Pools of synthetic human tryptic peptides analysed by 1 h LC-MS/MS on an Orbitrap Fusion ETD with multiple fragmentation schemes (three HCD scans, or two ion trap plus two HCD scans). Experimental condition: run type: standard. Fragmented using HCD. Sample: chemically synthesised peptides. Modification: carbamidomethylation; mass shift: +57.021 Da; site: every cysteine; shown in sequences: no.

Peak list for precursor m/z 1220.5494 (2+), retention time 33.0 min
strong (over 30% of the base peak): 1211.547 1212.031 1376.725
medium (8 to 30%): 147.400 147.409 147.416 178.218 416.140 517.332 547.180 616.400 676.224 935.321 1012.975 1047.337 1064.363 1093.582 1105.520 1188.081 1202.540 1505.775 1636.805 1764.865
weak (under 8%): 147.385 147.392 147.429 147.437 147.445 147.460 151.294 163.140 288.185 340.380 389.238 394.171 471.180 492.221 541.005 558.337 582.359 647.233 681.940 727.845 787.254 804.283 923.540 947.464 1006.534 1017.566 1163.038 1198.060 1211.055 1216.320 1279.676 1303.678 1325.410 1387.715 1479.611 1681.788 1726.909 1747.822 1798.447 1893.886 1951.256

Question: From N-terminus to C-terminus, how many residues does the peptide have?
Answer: 22 residues in total.

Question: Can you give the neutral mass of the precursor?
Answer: From (m/z − 1.00728) × 2 we get 2439.084 Da.

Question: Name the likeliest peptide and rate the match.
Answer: DDANMEQMEPSVSSTSDVKLEK (0.99)

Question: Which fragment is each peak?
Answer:
  389.238 y3
  416.140 b4
  517.332 y4
  547.180 b5
  616.400 y5
  676.224 b6
  787.254 b7-NH3
  804.283 b7
  935.321 b8
  947.464 y17++
  1006.534 y9
  1012.975 y18++
  1047.337 b9-NH3
  1064.363 b9
  1093.582 y10
  1105.520 y20++
  1163.038 y21++
  1211.547 prec-H2O++
  1212.031 prec-NH3++
  1279.676 y12
  1376.725 y13
  1505.775 y14
  1636.805 y15
  1747.822 y16-NH3
  1764.865 y16
  1893.886 y17

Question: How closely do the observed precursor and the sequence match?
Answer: theoretical_mz=1220.5463; error=+2.5 ppm.